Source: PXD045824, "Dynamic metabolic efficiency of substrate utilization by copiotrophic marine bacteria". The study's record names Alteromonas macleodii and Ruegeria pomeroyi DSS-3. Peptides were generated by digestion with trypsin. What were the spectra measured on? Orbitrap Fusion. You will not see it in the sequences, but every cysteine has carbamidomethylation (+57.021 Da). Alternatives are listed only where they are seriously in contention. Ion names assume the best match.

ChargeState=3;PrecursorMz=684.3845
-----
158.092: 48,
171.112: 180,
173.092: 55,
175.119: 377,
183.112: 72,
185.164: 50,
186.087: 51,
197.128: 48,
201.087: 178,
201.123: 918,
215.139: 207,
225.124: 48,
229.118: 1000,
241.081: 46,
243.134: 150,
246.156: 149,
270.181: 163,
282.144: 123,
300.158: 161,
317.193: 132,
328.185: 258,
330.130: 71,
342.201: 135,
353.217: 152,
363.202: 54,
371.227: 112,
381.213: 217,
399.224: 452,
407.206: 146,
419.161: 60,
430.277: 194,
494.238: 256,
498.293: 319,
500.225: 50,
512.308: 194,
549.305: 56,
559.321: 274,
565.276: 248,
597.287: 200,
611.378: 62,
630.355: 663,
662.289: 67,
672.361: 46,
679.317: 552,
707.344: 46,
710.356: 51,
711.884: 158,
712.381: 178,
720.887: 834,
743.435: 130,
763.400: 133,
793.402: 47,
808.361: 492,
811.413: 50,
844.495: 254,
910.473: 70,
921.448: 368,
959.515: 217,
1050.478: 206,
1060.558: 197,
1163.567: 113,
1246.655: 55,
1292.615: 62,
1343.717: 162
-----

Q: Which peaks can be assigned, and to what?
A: [(158.092, "y1-17"), (171.112, "internal VA"), (173.092, "internal AE-28"), (175.119, "y1"), (197.128, "internal TL-18"), (201.087, "internal AE"), (201.123, "a2"), (215.139, "internal TL"), (225.124, "internal EL-18"), (229.118, "b2"), (243.134, "internal EL"), (246.156, "y2"), (270.181, "internal VAV"), (282.144, "internal PPS"), (317.193, "y3"), (328.185, "b3"), (371.227, "a4"), (381.213, "b4-18"), (399.224, "b4"), (430.277, "y4"), (498.293, "b5"), (559.321, "y5"), (597.287, "internal PPSVTD"), (611.378, "b6"), (630.355, "y6"), (672.361, "y13^2"), (711.884, "y14-18^2"), (712.381, "y14-17^2"), (720.887, "y14^2"), (743.435, "y7"), (844.495, "y8"), (959.515, "y9"), (1060.558, "y10"), (1246.655, "y12"), (1343.717, "y13")]

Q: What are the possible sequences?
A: VEVAVIPPSVTDTLAELAAR
ID confidence: firm, 99%
Looks chimeric with: DLLSMAEELEIENASTMR, charge 3, m/z 684.66; its peaks: b3 342.201, y3 407.206, y4 494.238, y5 565.276, y6 679.317, y7 808.361, y8 921.448, y10 1163.567, y11 1292.615